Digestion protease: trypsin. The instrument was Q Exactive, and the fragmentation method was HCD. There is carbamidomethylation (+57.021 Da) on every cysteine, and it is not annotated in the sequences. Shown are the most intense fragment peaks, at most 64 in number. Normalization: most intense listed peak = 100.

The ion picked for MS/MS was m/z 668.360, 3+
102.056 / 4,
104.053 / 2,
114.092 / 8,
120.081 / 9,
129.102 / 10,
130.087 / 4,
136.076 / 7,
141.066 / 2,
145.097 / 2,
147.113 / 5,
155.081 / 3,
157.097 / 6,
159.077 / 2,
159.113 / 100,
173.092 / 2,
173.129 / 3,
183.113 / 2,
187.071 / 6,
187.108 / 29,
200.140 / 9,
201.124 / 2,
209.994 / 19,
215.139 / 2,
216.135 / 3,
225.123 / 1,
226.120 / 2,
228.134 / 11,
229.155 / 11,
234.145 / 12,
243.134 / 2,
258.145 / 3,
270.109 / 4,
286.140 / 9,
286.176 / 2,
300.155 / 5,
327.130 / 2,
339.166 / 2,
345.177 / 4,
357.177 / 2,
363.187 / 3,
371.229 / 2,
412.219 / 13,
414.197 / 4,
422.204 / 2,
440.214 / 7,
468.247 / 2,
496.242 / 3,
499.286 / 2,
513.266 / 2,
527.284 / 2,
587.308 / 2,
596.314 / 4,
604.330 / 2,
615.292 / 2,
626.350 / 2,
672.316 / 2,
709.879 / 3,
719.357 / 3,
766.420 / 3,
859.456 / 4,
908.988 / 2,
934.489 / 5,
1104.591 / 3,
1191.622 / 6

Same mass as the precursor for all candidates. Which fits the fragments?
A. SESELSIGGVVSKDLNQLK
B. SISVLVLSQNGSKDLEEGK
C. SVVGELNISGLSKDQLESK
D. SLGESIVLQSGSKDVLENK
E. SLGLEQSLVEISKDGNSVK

It is C, SVVGELNISGLSKDQLESK.

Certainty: 99%
Marked peaks: 147.113 y1 +K, 234.145 y2 +S, 363.187 y3 +E, 604.330 y5 +QL, 719.357 y6 +D, 934.489 y8 +SK, 1104.591 y10 +GL, 1191.622 y11 +S, 596.314 y11++, 709.879 y13++ +NI, 766.420 y14++ +L, 859.456 y16++ +GE, 908.988 y17++ +V, 187.108 b2 +SV, 286.176 b3 +V, 129.102 y1-H2O, 130.087 y1-NH3, 216.135 y2-H2O, 345.177 y3-H2O, 173.092 y3-H2O++, 587.308 y5-NH3, 159.113 a2, 157.097 internal VG, 159.077 internal GE-CO, 173.129 internal IS-CO, 183.113 internal IS-H2O, 187.071 internal GE, 200.140 internal LN-CO, 201.124 internal IS, 215.139 internal EL-CO, 225.123 internal EL-H2O, 228.134 internal LN, 243.134 internal EL, 258.145 internal ISG, 286.140 internal VGE, 300.155 internal GEL, 339.166 internal ELN-H2O, 357.177 internal ELN, 371.229 internal ISGL, 414.197 internal GELN, 102.056 imm. E